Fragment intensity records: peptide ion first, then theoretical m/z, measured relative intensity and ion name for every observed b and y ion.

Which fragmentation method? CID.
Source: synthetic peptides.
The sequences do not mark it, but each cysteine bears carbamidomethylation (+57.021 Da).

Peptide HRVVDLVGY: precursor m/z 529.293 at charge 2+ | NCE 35
182.081 : 86 y1
239.103 : 220 y2
246.656 : 3 b4(2+)
294.167 : 32 b2
304.169 : 145 b5(2+)
338.171 : 66 y3
360.711 : 347 b6(2+)
393.236 : 16 b3
410.245 : 999 b7(2+)
438.756 : 668 b8(2+)
451.255 : 34 y4
460.764 : 1 y8(2+)
492.304 : 128 b4
566.282 : 27 y5
607.331 : 125 b5
665.350 : 5 y6
720.415 : 373 b6
764.419 : 11 y7
819.484 : 452 b7
876.505 : 101 b8
920.520 : 10 y8

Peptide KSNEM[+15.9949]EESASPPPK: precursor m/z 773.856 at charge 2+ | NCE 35
244.166 : 67 y2
341.218 : 180 y3
342.190 : 67 y7(2+)
432.674 : 15 b7(2+)
438.271 : 999 y4
459.220 : 31 b4
511.708 : 13 b9(2+)
525.303 : 184 y5
596.340 : 23 y6
603.751 : 61 b11(2+)
606.255 : 7 b5
609.271 : 10 y11(2+)
652.277 : 49 b12(2+)
666.293 : 101 y12(2+)
683.372 : 242 y7
700.804 : 65 b13(2+)
709.809 : 145 y13(2+)
735.298 : 194 b6
812.415 : 183 y8
864.340 : 92 b7
941.457 : 187 y9
951.372 : 29 b8
1022.410 : 62 b9
1088.493 : 175 y10
1109.442 : 801 b10
1206.494 : 202 b11
1217.535 : 39 y11
1303.547 : 45 b12
1331.578 : 116 y12
1400.600 : 25 b13
1418.610 : 161 y13

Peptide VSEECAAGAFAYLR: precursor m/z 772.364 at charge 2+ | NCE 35
288.203 : 126 y2
316.150 : 10 b3
399.219 : 10 y7(2+)
445.193 : 77 b4
451.266 : 293 y3
470.256 : 16 y9(2+)
522.303 : 382 y4
550.271 : 22 y10(2+)
605.224 : 61 b5
614.793 : 91 y11(2+)
669.372 : 564 y5
676.261 : 150 b6
679.314 : 118 y12(2+)
722.830 : 45 y13(2+)
740.409 : 304 y6
747.298 : 364 b7
797.430 : 999 y7
804.319 : 86 b8
868.468 : 573 y8
875.356 : 225 b9
939.505 : 277 y9
1022.425 : 140 b10
1093.462 : 166 b11
1099.535 : 300 y10
1228.578 : 106 y11
1256.525 : 98 b12
1357.620 : 19 y12
1369.609 : 74 b13
1444.653 : 1 y13